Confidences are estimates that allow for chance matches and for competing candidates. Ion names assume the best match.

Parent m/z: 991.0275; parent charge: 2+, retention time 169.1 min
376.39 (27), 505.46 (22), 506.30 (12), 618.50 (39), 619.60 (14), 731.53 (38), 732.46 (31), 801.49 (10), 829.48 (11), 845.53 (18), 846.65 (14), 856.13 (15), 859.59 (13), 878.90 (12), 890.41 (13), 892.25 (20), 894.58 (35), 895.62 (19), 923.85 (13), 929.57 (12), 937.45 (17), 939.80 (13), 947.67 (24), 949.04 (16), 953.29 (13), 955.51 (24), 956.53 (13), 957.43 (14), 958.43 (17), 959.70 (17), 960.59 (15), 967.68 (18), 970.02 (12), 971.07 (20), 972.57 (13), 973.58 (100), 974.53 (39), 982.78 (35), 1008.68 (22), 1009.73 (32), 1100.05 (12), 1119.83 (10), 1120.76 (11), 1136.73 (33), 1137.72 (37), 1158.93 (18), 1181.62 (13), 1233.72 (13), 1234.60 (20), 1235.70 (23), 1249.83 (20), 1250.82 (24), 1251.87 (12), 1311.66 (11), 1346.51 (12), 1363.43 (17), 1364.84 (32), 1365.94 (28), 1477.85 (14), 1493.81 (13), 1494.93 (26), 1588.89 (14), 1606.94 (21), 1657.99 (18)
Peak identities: [(376.39, "y1"), (505.46, "y2"), (618.50, "y3"), (731.53, "y4"), (894.58, "y5"), (1008.68, "y6"), (1136.73, "y7"), (1249.83, "y8"), (1364.84, "y9"), (1493.81, "y10"), (845.53, "b8"), (973.58, "b9"), (955.51, "b9-H2O"), (1233.72, "b11-NH3"), (1588.89, "b14-NH3"), (619.60, "y3 isotope"), (895.62, "y5 isotope"), (974.53, "b9 isotope"), (1365.94, "y9 isotope")]
Peptide: GPGIYEDLQNYILEK(+229.16)
ID confidence: confident, 99%
Alternative assignments: none in contention
PTMs: a TMT 6/10/11-plex tag on K15 | Calculated monoisotopic mass: 1980.0407 Da | Backbone bonds with an ion: 10 of 14 | Organism: Mus musculus | Observed mass: 1980.040 Da | Order taken from the database: G1-Y5

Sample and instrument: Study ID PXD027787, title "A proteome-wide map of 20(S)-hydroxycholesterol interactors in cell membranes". Organism of origin: Mus musculus. Sample details: strain: NIH3T3; material: cell lysate; extract: biotinylated 20(S)-hydroxycholesterol probe pulldown; method: TMT10plex labelling, real-time search. Digestion: trypsin. Frag. method: CID. Fragments were measured at unit resolution, so match them within 0.5 m/z.